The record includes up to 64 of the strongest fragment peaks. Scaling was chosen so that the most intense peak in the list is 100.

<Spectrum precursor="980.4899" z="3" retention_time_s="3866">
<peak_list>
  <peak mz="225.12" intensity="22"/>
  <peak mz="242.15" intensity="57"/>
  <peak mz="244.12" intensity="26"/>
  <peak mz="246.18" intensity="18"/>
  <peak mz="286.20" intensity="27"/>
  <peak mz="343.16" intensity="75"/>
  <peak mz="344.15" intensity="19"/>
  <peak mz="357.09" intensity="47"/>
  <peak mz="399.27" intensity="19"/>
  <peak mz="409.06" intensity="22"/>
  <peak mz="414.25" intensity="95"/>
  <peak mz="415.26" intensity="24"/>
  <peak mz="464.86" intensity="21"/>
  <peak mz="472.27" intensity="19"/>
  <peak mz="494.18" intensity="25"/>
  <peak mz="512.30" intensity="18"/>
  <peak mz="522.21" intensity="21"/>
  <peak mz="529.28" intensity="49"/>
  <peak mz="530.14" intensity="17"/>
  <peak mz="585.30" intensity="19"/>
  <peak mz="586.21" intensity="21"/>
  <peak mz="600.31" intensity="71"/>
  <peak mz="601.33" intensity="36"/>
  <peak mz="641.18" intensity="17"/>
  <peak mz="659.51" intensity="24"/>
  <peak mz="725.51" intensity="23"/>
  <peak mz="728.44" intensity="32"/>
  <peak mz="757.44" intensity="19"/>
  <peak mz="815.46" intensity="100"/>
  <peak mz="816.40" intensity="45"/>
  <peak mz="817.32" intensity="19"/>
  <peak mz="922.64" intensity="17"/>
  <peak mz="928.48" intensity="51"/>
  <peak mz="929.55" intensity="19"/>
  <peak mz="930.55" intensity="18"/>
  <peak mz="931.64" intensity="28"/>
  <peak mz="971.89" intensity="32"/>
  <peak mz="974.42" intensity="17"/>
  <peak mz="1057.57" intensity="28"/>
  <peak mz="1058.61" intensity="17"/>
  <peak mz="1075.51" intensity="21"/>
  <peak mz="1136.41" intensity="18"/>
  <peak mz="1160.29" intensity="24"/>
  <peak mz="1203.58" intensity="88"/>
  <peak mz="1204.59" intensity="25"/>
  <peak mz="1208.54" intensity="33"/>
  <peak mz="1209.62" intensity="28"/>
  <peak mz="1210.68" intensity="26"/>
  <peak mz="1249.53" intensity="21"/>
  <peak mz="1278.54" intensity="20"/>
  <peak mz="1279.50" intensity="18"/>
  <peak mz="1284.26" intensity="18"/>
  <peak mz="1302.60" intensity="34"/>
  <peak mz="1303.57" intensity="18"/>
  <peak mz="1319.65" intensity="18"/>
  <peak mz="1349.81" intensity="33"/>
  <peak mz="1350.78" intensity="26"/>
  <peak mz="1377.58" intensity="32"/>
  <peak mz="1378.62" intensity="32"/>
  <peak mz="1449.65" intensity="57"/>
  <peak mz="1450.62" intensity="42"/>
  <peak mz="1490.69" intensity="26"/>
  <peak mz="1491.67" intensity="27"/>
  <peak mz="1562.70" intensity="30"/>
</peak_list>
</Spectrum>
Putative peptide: LQDYTGVEKDEVILQC[+47.9847]EISKADAPVK
Confidence in the match: 90%
Not ruled out: none close
Modified residues: trioxidation on C16
Formula: C126H207N31O47S
Explained intensity: 65%
Bond coverage: 16 of 25
Organism: Homo sapiens
Neutral mass: 2938.448 Da
Order taken from the database: L1-Q2, Y4-T5, G6-E11, L14-Q15, V25-K26
Peak labels:
m/z 225.12: b2-17
m/z 242.15: b2
m/z 246.18: y2
m/z 343.16: y3
m/z 357.09: b3
m/z 414.25: y4
m/z 415.26: y4 isotope
m/z 464.86: y9^2+
m/z 512.30: y5-17
m/z 529.28: y5
m/z 530.14: y5 isotope
m/z 600.31: y6
m/z 601.33: y6 isotope
m/z 725.51: y13^2+
m/z 728.44: y7
m/z 815.46: y8
m/z 816.40: y8 isotope
m/z 928.48: y9
m/z 929.55: y9 isotope
m/z 974.42: precursor-18^3+
m/z 1057.57: y10
m/z 1058.61: y10 isotope
m/z 1160.29: y21^2+
m/z 1208.54: y11
m/z 1209.62: y11 isotope
m/z 1278.54: b11
m/z 1279.50: b11 isotope
m/z 1319.65: y12-17
m/z 1349.81: y24^2+
m/z 1377.58: b12
m/z 1378.62: b12 isotope
m/z 1449.65: y13
m/z 1450.62: y13 isotope
m/z 1490.69: b13
m/z 1491.67: b13 isotope
m/z 1562.70: y14

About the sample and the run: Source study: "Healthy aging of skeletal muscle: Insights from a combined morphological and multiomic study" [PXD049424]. Biological source: Homo sapiens. Sample conditions: material: skeletal muscle biopsy; clinical group: healthy (no neuromuscular disorder); extract: whole tissue protein lysate, tryptic digest. The protein sample was treated with trypsin for digestion. Fragment spectra were generated by HCD and measured on Orbitrap Fusion Lumos. The fragment scans are low resolution (about ±0.5 m/z).